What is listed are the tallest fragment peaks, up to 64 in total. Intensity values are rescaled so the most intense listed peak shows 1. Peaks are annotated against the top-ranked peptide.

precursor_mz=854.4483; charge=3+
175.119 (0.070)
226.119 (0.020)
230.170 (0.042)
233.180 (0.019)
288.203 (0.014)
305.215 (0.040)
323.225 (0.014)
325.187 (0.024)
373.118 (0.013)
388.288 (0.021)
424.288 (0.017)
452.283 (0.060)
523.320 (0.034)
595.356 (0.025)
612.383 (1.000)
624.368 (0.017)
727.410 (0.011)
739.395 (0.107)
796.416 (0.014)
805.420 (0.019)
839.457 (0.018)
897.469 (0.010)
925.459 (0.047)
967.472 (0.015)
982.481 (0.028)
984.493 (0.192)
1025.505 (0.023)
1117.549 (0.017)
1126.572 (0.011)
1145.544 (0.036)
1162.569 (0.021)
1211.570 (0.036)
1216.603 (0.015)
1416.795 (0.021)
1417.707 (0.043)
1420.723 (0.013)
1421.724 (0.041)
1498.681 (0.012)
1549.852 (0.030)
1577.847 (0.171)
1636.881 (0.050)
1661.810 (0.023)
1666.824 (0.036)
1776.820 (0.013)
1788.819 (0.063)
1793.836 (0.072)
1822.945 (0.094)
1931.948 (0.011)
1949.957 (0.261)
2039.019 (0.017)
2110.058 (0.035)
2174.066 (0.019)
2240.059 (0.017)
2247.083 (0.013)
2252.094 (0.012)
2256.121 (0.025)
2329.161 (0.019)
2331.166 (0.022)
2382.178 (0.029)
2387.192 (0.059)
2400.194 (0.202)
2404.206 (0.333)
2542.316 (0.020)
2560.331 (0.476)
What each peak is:
612.38  y5
1949.96  b12
984.49  y8
1577.85  b9
739.40  b4
1822.95  y13
175.12  y1
452.28  b1
1636.88  y11
925.46  b6
305.22  whole tag
1145.54  b8
2110.06  y16
523.32  b2
1549.85  a9
982.48  b7
595.36  y5-NH3
2256.12  b15-H2O
325.19  internal PQV
1416.80  y9
226.12  internal PQ
805.42  internal K[TMTpro]PC[Carbamidomethyl]D
1117.55  a8
2039.02  y15
624.37  b3
424.29  a1
967.47  y8-NH3
796.42  b5
288.20  y2
373.12  internal PC[Carbamidomethyl]D
727.41  y6
1931.95  b12-H2O
897.47  a6
Top candidate: [TMTpro]-FATDGEGYK[TMTpro]PC[Carbamidomethyl]DPQVIR
Est. probability: 0.99
Elemental formula: C101[13C]14H179N25[15N]4O34S; Calculated monoisotopic mass: 2560.3241 Da; Mass error: -0.4 ppm; Explained intensity: 59%; Source protein: Spectrin beta chain (Sptbn1, A6JQC5); Protein's organism: Rattus norvegicus

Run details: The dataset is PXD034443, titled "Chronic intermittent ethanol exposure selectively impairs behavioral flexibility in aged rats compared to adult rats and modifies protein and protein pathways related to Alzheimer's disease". The sample derives from Rattus norvegicus. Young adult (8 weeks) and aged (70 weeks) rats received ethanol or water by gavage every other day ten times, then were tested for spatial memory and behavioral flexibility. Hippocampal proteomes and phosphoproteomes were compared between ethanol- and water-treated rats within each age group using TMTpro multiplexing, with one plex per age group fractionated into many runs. Hippocampus homogenized in 8 M urea/HEPES by sonication, reduced with TCEP, alkylated with iodoacetamide, trypsin digested; TMTpro labelled, fractionated, phosphopeptides enriched for phospho runs; analysed on Q Exactive HF. The sample: material: hippocampus; time: young adult (8 weeks old at start); tmt mix: ethanol gavage and water gavage rats; fraction: 3. Digestion: trypsin. Instrument: Q Exactive HF.